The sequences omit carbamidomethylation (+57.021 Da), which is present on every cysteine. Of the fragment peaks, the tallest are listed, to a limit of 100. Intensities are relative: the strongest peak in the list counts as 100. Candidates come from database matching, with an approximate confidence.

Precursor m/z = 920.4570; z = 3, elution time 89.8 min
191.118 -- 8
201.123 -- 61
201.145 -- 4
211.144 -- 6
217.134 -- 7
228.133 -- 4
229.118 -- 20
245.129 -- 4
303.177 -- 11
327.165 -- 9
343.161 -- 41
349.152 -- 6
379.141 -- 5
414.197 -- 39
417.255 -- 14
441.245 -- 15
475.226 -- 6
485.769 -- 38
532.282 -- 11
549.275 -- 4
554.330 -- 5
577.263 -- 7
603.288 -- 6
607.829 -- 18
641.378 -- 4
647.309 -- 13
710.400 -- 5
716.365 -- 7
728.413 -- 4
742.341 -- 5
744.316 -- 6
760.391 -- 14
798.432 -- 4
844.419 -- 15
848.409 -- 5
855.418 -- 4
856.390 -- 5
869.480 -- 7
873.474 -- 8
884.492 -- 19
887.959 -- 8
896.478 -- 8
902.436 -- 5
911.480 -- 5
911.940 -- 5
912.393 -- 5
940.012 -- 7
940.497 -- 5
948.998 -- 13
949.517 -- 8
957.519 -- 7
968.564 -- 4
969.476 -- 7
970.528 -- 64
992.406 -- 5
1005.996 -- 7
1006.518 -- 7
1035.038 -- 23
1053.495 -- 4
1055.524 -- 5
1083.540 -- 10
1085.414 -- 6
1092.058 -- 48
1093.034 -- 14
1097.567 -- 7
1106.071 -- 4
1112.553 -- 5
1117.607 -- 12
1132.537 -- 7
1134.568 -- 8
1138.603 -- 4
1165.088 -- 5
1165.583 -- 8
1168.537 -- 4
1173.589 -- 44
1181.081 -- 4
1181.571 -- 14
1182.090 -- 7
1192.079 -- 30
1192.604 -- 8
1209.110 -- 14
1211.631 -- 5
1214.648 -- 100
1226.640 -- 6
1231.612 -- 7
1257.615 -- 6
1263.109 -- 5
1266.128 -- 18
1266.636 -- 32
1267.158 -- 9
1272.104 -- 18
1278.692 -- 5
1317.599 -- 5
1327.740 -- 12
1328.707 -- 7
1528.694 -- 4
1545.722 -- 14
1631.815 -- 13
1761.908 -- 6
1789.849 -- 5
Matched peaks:
| m/z | ion |
|---|---|
| 201.12 | a2 |
| 211.14 | LP internal |
| 217.13 | PF-CO internal |
| 228.13 | IN internal |
| 229.12 | b2 |
| 245.13 | PF internal |
| 343.16 | b3 |
| 349.15 | NAY internal |
| 414.20 | b4 |
| 417.26 | y3 |
| 441.25 | PTNK internal |
| 485.77 | y8^2 |
| 532.28 | y4 |
| 554.33 | PTNKL internal |
| 577.26 | b5 |
| 607.83 | y10^2 |
| 647.31 | y5 |
| 728.41 | y12^2 |
| 760.39 | y6 |
| 844.42 | y22^3 |
| 873.47 | y7 |
| 884.49 | y15^2 |
| 940.01 | y16-H2O^2 |
| 940.50 | y16-NH3^2 |
| 949.00 | y16^2 |
| 970.53 | y8 |
| 992.41 | b9 |
| 1006.52 | y17^2 |
| 1035.04 | y18^2 |
| 1083.54 | y19-NH3^2 |
| 1092.06 | y19^2 |
| 1117.61 | y9 |
| 1165.09 | y20-NH3^2 |
| 1165.58 | y20-NH3^2 M+1 |
| 1173.59 | y20^2 |
| 1209.11 | y21^2 |
| 1214.65 | y10 |
| 1257.62 | y22-NH3^2 |
| 1266.13 | y22^2 |
| 1266.64 | y22^2 M+1 |
| 1327.74 | y11 |
| 1528.69 | b14-NH3 |
| 1545.72 | b14 |
| 1789.85 | b16 |
Top hit: DINAYNGDEPTNKLPFPIIDDKNR
Posterior probability: 99%
Modifications: none
Molecular formula: C121H187N33O41
Precursor error: -2.6 ppm
Bonds covered: 18 of 23
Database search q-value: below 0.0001
Measured neutral mass: 2758.349 Da

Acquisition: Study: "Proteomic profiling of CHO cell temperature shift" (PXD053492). The material is from Cricetulus griseus. Sample details: strain: CHO-K1 (monoclonal antibody producing); material: cells; medium: SFM-II; treatment: 37 °C (no shift). The digest was prepared with trypsin. Fragmentation by HCD; spectra measured on Orbitrap Eclipse.